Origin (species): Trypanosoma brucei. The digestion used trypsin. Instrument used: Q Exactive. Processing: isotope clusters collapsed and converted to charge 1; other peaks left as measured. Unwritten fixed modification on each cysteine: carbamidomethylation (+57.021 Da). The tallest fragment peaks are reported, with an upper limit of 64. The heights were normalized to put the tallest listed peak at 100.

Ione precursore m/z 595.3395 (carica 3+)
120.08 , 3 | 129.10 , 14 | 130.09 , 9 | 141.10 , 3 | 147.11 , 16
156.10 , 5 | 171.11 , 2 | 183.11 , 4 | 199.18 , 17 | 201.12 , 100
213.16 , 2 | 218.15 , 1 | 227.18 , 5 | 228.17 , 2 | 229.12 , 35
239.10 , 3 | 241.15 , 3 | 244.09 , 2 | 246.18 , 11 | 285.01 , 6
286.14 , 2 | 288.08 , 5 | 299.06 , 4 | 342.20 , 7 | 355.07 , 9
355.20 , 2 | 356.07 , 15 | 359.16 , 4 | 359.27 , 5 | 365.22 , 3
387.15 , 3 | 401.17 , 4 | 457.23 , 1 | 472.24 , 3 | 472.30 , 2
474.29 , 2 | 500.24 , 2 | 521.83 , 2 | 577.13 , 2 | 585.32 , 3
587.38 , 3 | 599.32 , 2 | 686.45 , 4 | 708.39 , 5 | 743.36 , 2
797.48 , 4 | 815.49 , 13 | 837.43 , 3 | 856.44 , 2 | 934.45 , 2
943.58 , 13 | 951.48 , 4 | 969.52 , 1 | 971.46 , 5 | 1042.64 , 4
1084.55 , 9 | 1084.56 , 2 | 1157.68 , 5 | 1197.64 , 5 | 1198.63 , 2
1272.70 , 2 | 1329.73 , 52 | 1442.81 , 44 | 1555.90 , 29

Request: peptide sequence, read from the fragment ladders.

Since the precursor at m/z 595.3395 has charge 3+, its neutral mass is 1782.997 Da.

The y series is read from the C-terminus and starts from water plus a proton (19.018):
y1 147.11: +128.09 = K
y2 246.18: +99.07 = V
y3 359.27: +113.09 = L/I
y4 474.29: +115.02 = D
y5 587.38: +113.09 = L/I
y6 686.45: +99.07 = V
y7 815.49: +129.04 = E
y8 943.58: +128.09 = K
y10 1157.68: +214.10 = possibly D + V (order not shown)
y11 1272.70: +115.02 = D
y12 1329.73: +57.03 = G
y13 1442.81: +113.08 = L/I
y14 1555.90: +113.09 = L/I
Gap between the last y ion and the whole peptide (MH+): 228.10 = possibly D + L/I, or E + V, or M + P, or N + N (order not shown)

From a start of one proton (1.007), the b ions read from the N-terminal end:
b2 229.12: +228.11 = possibly D + L/I, or E + V, or M + P (order not shown)
b3 342.20: +113.08 = L/I
b(n) 969.52: +627.32 = a gap that this step does not resolve
b(n) 1197.64: +228.12 = possibly D + L/I, or E + V (order not shown)

These steps get as far as [gap 228.11]LLGD[gap 214.10]KEVLDLVK, leaving the gaps open. L stands for leucine or isoleucine, which have the same mass.

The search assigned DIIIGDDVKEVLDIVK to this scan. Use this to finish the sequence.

DI weighs 228.111, for the gap of 228.11.
DV weighs 214.095, for the gap of 214.10.
The peptide's calculated mass is 1782.998 Da.

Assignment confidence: 0.99
Ions assigned: 129.10 is y1-H2O+, 130.09 is y1-NH3+, 147.11 is y1+, 171.11 is IG internal, 199.18 is II-CO internal, 201.12 is a2+, 213.16 is VL internal, 227.18 is II internal, 228.17 is y2-H2O+, 229.12 is b2+, 246.18 is y2+, 286.14 is IGD internal, 288.08 is GDD internal, 342.20 is b3+, 359.27 is y3+, 387.15 is GDDV internal, 401.17 is IGDD internal, 457.23 is EVLD internal, 472.24 is DVKE internal, 472.30 is y8++, 474.29 is y4+, 521.83 is y9++, 587.38 is y5+, 599.32 is b11++, 686.45 is y6+, 797.48 is y7-H2O+, 815.49 is y7+, 943.58 is y8+, 969.52 is b9+, 1157.68 is y10+, 1197.64 is b11+, 1272.70 is y11+, 1329.73 is y12+, 1442.81 is y13+, 1555.90 is y14+